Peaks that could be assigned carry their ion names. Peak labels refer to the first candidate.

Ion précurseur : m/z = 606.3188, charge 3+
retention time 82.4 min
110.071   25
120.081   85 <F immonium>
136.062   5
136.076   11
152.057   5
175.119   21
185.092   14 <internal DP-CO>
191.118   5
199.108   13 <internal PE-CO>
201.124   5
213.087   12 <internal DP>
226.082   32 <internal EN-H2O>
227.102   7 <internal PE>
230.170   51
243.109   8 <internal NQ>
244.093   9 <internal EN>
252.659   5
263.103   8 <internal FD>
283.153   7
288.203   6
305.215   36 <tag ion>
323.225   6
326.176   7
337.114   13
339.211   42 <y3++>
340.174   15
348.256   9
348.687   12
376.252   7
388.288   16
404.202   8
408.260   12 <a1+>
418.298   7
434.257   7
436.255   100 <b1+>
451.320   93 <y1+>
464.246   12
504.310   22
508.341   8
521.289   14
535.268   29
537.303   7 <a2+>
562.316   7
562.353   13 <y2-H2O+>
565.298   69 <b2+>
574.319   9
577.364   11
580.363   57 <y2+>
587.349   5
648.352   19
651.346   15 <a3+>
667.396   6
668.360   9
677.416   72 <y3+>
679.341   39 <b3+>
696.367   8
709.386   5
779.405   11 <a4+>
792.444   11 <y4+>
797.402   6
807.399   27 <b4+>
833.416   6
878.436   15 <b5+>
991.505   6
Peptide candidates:
* [TMTpro]-MENQAFDPEK[TMTpro] 99%
Modified residues: a TMTpro tag on the N-terminus and a TMTpro tag on K10
Calculated monoisotopic mass: 1815.9322 Da
Intensity explained: 65%
Bonds covered: 9 of 9
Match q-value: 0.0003
Taxon: Homo sapiens
Order not shown by the fragments: none

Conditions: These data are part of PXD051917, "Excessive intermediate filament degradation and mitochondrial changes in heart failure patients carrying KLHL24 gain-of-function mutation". Species of origin: Homo sapiens. The protein sample was treated with trypsin for digestion. How were the spectra acquired? On Orbitrap Exploris 480, using HCD.